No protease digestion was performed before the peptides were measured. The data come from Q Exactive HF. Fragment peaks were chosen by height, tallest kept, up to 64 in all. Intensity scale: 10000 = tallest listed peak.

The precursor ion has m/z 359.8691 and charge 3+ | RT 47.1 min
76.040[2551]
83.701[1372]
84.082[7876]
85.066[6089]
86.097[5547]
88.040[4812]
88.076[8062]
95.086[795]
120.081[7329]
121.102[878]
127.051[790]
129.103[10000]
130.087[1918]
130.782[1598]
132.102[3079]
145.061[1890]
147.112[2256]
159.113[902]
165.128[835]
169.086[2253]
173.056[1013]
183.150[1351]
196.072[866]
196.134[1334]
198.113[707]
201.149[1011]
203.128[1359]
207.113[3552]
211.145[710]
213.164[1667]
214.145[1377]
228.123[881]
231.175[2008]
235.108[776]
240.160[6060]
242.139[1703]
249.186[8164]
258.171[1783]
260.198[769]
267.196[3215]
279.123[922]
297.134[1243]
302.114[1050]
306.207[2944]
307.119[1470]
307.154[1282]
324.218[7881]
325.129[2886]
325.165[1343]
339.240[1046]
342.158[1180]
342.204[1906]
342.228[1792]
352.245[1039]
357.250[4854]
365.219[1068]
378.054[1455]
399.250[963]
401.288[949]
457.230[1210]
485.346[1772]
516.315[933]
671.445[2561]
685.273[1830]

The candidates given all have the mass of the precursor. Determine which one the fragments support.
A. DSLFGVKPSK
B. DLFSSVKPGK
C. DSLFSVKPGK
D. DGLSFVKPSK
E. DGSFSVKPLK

(E)

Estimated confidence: 0.99
Peak annotations: 84.082 imm(K-NH3), 86.097 imm(L/I), 88.040 a1+, 120.081 imm(F), 129.103 y1-H2O+, 130.087 y1-NH3+, 145.061 a2+, 147.112 y1+, 173.056 b2+, 260.198 y2+, 339.240 y3-H2O+, 357.250 y3+, 485.346 y4+, 671.445 y6+